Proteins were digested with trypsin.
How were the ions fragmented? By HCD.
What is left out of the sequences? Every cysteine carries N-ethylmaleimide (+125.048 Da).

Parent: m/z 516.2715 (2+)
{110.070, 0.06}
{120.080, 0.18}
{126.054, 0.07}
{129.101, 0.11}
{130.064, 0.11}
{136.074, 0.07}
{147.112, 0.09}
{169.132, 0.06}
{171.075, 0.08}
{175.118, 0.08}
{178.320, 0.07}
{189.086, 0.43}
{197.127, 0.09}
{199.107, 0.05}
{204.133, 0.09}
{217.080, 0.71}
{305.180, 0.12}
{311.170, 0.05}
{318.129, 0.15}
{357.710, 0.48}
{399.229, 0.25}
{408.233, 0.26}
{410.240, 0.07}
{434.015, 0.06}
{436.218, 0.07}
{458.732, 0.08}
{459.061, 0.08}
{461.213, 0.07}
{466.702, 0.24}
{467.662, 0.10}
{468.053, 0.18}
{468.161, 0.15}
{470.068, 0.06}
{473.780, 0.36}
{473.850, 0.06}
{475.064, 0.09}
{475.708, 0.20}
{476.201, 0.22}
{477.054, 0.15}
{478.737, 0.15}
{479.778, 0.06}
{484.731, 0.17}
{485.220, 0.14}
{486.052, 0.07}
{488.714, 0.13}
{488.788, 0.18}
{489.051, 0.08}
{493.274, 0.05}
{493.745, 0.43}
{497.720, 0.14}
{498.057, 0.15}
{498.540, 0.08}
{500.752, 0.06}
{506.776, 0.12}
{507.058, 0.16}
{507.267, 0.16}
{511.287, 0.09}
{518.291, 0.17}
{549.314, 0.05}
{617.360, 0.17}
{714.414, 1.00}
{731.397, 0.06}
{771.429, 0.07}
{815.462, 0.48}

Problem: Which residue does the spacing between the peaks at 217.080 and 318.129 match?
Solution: The two peaks differ by 101.049; this matches threonine (T), residue mass 101.048.

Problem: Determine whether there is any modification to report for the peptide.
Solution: Negative.

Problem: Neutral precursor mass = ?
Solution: That works out to 1030.528 Da: (m/z − 1.00728) × 2.

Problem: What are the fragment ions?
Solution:
147.11 → y1
204.13 → y2
305.18 → y3
518.29 → y5
617.36 → y6
714.41 → y7
357.71 → y7++
815.46 → y8
408.23 → y8++
217.08 → b2
318.13 → b3
129.10 → y1-H2O
399.23 → y8-H2O++
189.09 → a2
507.27 → prec-H2O++
169.13 → PV-CO internal
197.13 → PV internal
199.11 → TP internal
311.17 → PVN internal
410.24 → PVNV internal
511.29 → PVNVT internal

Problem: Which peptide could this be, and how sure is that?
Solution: SETPVNVTGK (confidence 99%)